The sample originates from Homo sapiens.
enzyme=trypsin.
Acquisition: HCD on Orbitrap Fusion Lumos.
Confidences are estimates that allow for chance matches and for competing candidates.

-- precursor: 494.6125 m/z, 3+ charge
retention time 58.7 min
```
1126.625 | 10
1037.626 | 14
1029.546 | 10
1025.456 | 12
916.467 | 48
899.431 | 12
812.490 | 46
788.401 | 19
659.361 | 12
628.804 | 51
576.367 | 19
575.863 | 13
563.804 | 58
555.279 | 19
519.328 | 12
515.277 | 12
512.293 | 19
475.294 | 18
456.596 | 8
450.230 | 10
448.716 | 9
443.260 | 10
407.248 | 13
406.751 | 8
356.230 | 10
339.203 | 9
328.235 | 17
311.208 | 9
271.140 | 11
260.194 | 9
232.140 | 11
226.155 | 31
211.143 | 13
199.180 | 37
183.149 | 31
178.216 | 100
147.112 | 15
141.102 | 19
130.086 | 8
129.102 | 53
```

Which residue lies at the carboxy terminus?
It is arginine (R).

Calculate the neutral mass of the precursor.
1480.816 Da, where the mass equals 3 times (m/z − 1.00728).

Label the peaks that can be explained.
y9^2 563.804, y7 916.467, y6 788.401, y4 512.293, a2 328.235, y7-NH3 899.431, y5 659.361, y8^2 515.277, y8 1029.546, b2 356.230, b2-NH3 339.203

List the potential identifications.
K[+114.0429]LPIQEFHLSR, probability 0.99

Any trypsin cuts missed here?
It has none.

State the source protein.
Flap endonuclease 1 (FEN1, P39748), residues 201 to 211.

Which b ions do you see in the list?
b2.

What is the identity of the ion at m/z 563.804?
m/z 563.804 is y9^2: the last 9 residues (PIQEFHLSR), charge 2+.